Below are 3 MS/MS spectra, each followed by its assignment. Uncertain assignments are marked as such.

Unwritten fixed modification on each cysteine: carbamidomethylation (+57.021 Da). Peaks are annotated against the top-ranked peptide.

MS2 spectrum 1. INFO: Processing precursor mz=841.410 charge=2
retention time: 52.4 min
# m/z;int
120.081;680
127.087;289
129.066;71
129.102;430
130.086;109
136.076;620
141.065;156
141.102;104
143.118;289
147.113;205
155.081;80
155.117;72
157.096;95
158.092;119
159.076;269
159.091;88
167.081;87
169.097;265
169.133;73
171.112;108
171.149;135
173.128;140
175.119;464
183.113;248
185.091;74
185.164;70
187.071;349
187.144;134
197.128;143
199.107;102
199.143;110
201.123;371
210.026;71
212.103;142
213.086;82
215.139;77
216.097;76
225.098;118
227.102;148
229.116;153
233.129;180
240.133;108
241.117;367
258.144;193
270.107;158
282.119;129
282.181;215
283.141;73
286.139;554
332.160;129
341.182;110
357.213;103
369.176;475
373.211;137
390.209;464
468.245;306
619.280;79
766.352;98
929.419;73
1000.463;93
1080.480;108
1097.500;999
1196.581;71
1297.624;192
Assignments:
ion	m/z
y9	1097.500
imm. F	120.081
imm. Y	136.076
b3	286.139
y1	175.119
y3	390.209
VT internal	201.123
b2	187.071
b5-H2O	468.245
AV-CO internal	143.118
a2	159.076
PA internal	169.097
VT-H2O internal	183.113
a3	258.144
y11	1297.624
VP internal	197.128
VT-CO internal	173.128
VV-CO internal	171.149
PAY internal	332.160
y1-NH3	158.092
VV internal	199.143
AV internal	171.112
y9-NH3	1080.480
PA-CO internal	141.102
y6	766.352
y8	1000.463
y5	619.280
SQ internal	216.097
VP-CO internal	169.133
y7	929.419
y10	1196.581
Rank 1: (fo)-SAVVTVPAYFNDSQR (prob. 0.45) or SAVVT(fo)VPAYFNDSQR (prob. 0.05) or another sequence or form (prob. 0.50)
Measured neutral mass: 1680.805 Da

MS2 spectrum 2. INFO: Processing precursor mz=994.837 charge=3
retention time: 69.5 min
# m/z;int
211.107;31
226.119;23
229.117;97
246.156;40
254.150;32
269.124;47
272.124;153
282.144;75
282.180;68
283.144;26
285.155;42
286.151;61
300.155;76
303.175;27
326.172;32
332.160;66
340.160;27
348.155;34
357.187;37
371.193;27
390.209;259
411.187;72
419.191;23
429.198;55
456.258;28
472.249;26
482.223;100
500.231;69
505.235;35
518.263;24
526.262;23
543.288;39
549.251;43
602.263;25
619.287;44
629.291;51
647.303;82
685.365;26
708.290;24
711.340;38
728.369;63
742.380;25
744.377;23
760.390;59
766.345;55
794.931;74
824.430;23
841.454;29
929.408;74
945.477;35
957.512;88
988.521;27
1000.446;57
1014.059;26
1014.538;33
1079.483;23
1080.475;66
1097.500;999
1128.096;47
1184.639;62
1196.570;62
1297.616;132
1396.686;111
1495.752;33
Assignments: -
Rank 1: not identified
Measured neutral mass: 2981.489 Da

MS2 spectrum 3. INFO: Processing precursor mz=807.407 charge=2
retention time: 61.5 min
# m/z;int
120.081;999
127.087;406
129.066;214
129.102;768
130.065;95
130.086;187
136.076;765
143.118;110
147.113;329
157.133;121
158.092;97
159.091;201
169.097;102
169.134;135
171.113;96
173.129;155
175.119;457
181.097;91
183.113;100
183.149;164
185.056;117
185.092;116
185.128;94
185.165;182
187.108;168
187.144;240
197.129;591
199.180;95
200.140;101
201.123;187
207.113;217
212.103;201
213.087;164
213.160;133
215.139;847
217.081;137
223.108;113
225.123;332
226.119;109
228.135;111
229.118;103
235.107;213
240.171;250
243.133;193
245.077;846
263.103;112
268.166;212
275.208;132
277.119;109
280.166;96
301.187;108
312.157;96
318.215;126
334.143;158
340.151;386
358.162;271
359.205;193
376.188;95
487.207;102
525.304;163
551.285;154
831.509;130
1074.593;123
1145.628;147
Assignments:
ion	m/z
imm. F	120.081
a2	215.139
y1-H2O	129.102
imm. Y	136.076
b3-H2O	340.151
b2-H2O	225.123
y1	147.113
b3	358.162
b2	243.133
y1-NH3	130.086
FDA internal	334.143
y4-NH3	551.285
y2	318.215
y2-NH3	301.187
b4	487.207
IFD internal	376.188
Rank 1: EIDEIFDAISYK(carb)K (prob. 0.30) or another sequence or form (prob. 0.70)
Measured neutral mass: 1612.799 Da

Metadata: Digestion of the proteins employed trypsin. Fragmentation was done with HCD.